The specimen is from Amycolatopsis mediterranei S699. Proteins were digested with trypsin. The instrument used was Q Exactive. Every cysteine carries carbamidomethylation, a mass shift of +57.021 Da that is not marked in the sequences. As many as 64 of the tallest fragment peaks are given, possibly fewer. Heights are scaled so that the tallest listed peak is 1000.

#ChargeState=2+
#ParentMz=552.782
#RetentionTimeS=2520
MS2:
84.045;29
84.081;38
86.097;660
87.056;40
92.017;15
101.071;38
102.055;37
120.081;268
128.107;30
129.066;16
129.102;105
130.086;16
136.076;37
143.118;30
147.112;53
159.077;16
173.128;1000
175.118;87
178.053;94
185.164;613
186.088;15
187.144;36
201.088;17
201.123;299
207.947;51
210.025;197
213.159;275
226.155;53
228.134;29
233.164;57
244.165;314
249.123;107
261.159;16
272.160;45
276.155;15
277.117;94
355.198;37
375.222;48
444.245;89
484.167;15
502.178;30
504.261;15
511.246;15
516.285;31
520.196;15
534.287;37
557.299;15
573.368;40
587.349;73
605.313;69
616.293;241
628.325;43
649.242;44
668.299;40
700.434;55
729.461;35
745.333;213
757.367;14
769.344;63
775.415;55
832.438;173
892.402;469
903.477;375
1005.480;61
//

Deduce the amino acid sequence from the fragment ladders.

The precursor ion (m/z 552.782, charge 2+) has a neutral mass of 1103.549 Da.

With water plus a proton (19.018) as the starting point, the y ladder from the C-terminus reads:
y1 147.112: +128.094 = K
y2 244.165: +97.053 = P
y4 444.245: +200.080 = a gap, perhaps A + E
y6 616.293: +172.048 = a gap, perhaps D + G
y7 745.333: +129.040 = E
y8 892.402: +147.069 = F
y9 1005.480: +113.078 = L/I
Step from the final y ion to the whole peptide (MH+): 99.08 = V

These singly charged ions give only part of the sequence: VLFE(172.048 Da)(200.080 Da)PK. I and L are not distinguished.

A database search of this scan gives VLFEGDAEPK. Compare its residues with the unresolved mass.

- GD: calculated 172.048, observed 172.048
- AE: calculated 200.080, observed 200.080
Total: 1103.550 Da calculated, 1103.549 Da from the precursor.

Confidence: almost certain
Ions assigned: Imm-L/I (86.097) | a2 (185.164) | y8 (892.402) | y2 (244.165) | b2 (213.159) | Imm-F (120.081) | y6 (616.293) | y7 (745.333) | internal-FE-CO (249.123) | y1-H2O (129.102) | internal-FE (277.117) | y4 (444.245) | y9 (1005.480) | internal-LF-CO (233.164) | y1 (147.112) | y2-H2O (226.155) | Imm-K-NH3 (84.081) | Imm-E (102.055) | y3-H2O (355.198) | Imm-E-H2O (84.045) | internal-AE (201.088) | y1-NH3 (130.086) | internal-LF (261.159)
Another precursor seems to contribute: SIAGGLTEVEK (2+), giving b2 (201.123) | b3 (272.160) | y2 (276.155) | y3 (375.222) | y5 (605.313) | y7 (775.415) | y8 (832.438) | y9 (903.477)